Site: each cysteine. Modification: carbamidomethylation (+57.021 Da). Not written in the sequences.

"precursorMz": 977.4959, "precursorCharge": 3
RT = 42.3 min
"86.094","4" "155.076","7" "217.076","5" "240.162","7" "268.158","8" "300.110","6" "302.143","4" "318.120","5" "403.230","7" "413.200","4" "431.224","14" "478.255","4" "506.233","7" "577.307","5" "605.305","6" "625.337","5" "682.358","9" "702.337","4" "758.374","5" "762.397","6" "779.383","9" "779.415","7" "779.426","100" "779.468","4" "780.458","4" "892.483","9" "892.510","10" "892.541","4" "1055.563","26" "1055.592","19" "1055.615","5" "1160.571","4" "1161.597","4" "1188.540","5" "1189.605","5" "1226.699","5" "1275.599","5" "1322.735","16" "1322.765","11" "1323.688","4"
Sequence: not identified
Measured neutral mass: 2929.466 Da

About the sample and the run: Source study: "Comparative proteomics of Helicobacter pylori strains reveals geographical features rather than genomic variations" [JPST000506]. Sample details: organism: Helicobacter pylori. Digestion was done with trypsin.